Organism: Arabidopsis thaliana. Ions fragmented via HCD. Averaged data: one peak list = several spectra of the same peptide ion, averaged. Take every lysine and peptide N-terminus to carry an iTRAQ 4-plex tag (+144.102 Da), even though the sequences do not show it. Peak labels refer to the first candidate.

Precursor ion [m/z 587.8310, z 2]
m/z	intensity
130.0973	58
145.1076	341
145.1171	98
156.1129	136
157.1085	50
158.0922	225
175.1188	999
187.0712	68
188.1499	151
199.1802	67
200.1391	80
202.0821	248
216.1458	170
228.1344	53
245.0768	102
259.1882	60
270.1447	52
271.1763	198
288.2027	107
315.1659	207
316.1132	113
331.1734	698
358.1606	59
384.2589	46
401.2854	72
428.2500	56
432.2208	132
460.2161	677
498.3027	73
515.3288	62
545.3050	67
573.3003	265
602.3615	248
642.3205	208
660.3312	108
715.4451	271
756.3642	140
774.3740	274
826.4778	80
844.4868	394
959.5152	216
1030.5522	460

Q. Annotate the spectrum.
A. 145.1076 whole tag, 157.1085 y1-H2O, 158.0922 y1-NH3, 175.1188 y1, 188.1499 a1, 200.1391 int NI-CO, 202.0821 int SN, 216.1458 b1, 228.1344 int NI, 245.0768 int DE, 271.1763 y2-NH3, 288.2027 y2, 315.1659 int ISN, 331.1734 b2, 358.1606 int DEI, 384.2589 y3-NH3, 401.2854 y3, 428.2500 int ISNI, 432.2208 a3, 460.2161 b3, 498.3027 y4-NH3, 515.3288 y4, 545.3050 a4, 573.3003 b4, 602.3615 y5, 642.3205 b5-H2O, 660.3312 b5, 715.4451 y6, 756.3642 b6-H2O, 774.3740 b6, 826.4778 y7-H2O, 844.4868 y7, 959.5152 y8

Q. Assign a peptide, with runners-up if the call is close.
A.
#1 ADEISNIIR, very strong

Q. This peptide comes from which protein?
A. ATP synthase subunit alpha, chloroplastic (atpA, P56757), residues 6 to 14.

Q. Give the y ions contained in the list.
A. y1, y2, y3, y4, y5, y6, y7 and y8.

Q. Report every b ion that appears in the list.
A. b1, b2, b3, b4, b5 and b6.